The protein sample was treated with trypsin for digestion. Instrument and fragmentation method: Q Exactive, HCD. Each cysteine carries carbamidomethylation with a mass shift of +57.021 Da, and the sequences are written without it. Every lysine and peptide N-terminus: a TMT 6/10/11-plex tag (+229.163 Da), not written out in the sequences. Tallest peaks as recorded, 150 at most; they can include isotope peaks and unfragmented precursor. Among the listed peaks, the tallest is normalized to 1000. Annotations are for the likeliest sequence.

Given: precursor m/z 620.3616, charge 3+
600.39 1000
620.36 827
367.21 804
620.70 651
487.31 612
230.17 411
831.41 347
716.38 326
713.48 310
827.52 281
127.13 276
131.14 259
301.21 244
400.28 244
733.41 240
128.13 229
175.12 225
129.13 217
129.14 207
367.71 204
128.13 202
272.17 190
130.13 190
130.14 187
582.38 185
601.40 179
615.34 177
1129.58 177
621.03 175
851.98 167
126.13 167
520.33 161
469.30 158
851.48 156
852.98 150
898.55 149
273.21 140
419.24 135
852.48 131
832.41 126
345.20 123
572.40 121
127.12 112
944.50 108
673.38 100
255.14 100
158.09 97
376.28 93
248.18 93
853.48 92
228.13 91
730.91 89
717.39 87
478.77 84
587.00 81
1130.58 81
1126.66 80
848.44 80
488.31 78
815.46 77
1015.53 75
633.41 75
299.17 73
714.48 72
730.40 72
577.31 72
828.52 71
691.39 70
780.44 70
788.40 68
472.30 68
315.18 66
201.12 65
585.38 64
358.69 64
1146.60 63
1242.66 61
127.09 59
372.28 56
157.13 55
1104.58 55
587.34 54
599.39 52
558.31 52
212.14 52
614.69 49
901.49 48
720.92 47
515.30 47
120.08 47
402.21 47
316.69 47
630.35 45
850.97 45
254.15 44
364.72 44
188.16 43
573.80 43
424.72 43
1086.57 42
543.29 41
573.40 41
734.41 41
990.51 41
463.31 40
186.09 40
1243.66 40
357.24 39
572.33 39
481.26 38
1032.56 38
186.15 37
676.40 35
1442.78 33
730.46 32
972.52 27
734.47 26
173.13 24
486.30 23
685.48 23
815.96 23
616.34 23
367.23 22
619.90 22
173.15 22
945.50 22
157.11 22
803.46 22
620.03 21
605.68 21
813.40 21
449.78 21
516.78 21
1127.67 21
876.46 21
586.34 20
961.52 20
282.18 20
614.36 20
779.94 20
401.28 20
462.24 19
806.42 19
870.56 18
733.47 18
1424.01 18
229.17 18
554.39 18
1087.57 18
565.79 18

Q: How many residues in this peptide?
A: Residues: 15.

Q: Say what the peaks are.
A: [(175.12, "y1"), (272.17, "y2"), (419.24, "y3"), (316.69, "y5^2"), (733.41, "y6"), (367.21, "y6^2"), (848.44, "y7"), (424.72, "y7^2"), (961.52, "y8"), (481.26, "y8^2"), (1032.56, "y9"), (516.78, "y9^2"), (1146.60, "y10"), (573.80, "y10^2"), (630.35, "y11^2"), (730.40, "y13^2"), (779.94, "y14^2"), (301.21, "b1"), (400.28, "b2"), (487.31, "b3"), (600.39, "b4"), (713.48, "b5"), (827.52, "b6"), (898.55, "b7"), (1126.66, "b9"), (720.92, "b12^2"), (157.11, "y1-18"), (158.09, "y1-17"), (255.14, "y2-17"), (402.21, "y3-17"), (558.31, "y4-17"), (615.34, "y5-17"), (716.38, "y6-17"), (358.69, "y6-17^2"), (831.41, "y7-17"), (944.50, "y8-17"), (1015.53, "y9-17"), (1129.58, "y10-17"), (1242.66, "y11-17"), (1442.78, "y13-17"), (469.30, "b3-18"), (582.38, "b4-18"), (273.21, "a1"), (372.28, "a2"), (572.40, "a4"), (685.48, "a5"), (870.56, "a7"), (614.36, "precursor-18^3"), (614.69, "precursor-17^3"), (620.36, "precursor^3"), (173.13, "int. SL-28"), (186.09, "int. NA"), (201.12, "int. SL"), (228.13, "int. IN"), (299.17, "int. INA"), (315.18, "int. TGR"), (462.24, "int. TGRF"), (120.08, "Imm-F"), (230.17, "cleaved tag"), (126.13, "reporter"), (127.12, "reporter"), (127.13, "reporter"), (128.13, "reporter"), (128.13, "reporter"), (129.13, "reporter"), (129.14, "reporter"), (130.13, "reporter"), (130.14, "reporter"), (131.14, "reporter"), (367.71, "y6^2 M+1"), (401.28, "b2 M+1"), (488.31, "b3 M+1"), (573.40, "a4 M+1"), (601.40, "b4 M+1"), (616.34, "y5-17 M+1"), (620.70, "precursor^3 M+1"), (621.03, "precursor^3 M+2"), (714.48, "b5 M+1"), (717.39, "y6-17 M+1"), (730.91, "y13^2 M+1"), (734.41, "y6 M+1"), (828.52, "b6 M+1"), (832.41, "y7-17 M+1"), (945.50, "y8-17 M+1"), (1127.67, "b9 M+1"), (1130.58, "y10-17 M+1"), (1243.66, "y11-17 M+1")]

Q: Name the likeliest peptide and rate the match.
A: AVSLINAIDTGRFPR - 99%

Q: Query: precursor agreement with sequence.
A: Referenced to the computed m/z of 620.3615, the error is +0.1 ppm.

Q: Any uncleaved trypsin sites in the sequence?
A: The enzyme failed to cut after R12, giving a count of 1.

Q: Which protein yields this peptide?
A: COMM domain-containing protein 10 (COMMD10, Q9Y6G5), residues 18 to 32.

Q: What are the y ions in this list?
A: y1, y2, y3, y5, y6, y7, y8, y9, y10, y11, y13 and y14.